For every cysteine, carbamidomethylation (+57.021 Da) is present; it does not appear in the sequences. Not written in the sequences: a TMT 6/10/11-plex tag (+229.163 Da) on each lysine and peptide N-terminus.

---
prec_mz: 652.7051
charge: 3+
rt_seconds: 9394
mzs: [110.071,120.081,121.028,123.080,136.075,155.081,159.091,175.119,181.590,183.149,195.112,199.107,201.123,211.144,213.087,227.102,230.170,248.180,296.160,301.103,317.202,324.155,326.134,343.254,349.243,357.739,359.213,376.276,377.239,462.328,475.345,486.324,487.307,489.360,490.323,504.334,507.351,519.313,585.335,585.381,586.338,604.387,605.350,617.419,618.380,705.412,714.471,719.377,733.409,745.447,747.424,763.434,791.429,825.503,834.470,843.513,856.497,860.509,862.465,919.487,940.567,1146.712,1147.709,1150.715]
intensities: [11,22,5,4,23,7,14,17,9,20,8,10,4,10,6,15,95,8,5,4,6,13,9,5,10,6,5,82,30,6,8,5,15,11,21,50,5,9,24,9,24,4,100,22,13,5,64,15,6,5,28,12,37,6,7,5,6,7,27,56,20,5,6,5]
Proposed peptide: FLDWAGPPEPLQK
Assignment confidence: 0.99
Backbone bonds with an ion: 12 of 12
Order not fixed by the main ion series: none
Peak identities:
ion	m/z
imm(F)	120.081
int GP	155.081
imm(W)	159.091
int PL-CO	183.149
int PP	195.112
int PE-CO	199.107
int PL	211.144
int PE	227.102
whole tag	230.170
int PPE	324.155
a1	349.243
y4²⁺	357.739
y1	376.276
b1	377.239
a2	462.328
y2-H2O	486.324
y2-NH3	487.307
b2	490.323
y2	504.334
y7²⁺	519.313
b3	605.350
y3	617.419
y4	714.471
a4	763.434
b4	791.429
y5-H2O	825.503
a5	834.470
y5	843.513
b5	862.465
b6	919.487
y6	940.567

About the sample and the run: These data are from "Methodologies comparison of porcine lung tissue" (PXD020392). The sample comes from Sus scrofa domesticus. The sample: material: lung tissue; tmt mix: control and hydrogen sulfide inhalation lung samples; fraction: fraction 4. The proteins were cleaved with trypsin. The instrument was Orbitrap Fusion Lumos, and the fragmentation method was HCD.